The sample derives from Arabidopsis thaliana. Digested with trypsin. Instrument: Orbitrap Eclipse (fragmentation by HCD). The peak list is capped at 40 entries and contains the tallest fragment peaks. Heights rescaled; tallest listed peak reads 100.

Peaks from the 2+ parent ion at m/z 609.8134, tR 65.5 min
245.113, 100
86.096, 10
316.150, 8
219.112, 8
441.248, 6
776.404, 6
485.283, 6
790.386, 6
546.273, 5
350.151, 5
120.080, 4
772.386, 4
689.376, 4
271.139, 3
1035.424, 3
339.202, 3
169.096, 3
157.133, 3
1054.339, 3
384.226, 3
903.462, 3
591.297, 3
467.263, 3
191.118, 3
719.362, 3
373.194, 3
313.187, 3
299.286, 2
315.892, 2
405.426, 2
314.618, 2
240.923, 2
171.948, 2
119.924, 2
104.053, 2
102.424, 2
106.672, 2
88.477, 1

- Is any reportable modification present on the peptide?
  No, nothing to report.

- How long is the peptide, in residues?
  13 amino acid residues.

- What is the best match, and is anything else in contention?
  * FAMLGAAGAIAPE (99%)

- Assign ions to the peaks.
    245.11 y2
  316.15 y3
  219.11 b2
  350.15 b3
  591.30 b6
  719.36 b8
  790.39 b9
  903.46 b10
  772.39 b9-H2O
  191.12 a2
  169.10 int. AP
  271.14 int. AAGA
  313.19 int. LGAA
  86.10 immonium L/I
  104.05 immonium M
  120.08 immonium F

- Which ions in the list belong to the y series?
  y2 and y3.

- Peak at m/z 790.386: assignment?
  The peak at m/z 790.386 is assigned to b9, which represents the first 9 residues (FAMLGAAGA), charge 1+.

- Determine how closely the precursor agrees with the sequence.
  Since the calculated m/z is 609.8130, the error works out to +0.7 ppm.

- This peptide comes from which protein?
  Photosystem I chlorophyll a/b-binding protein 3-1, chloroplastic (LHCA3, Q9SY97), residues 106 to 118 (other genes whose proteins hold it: 2).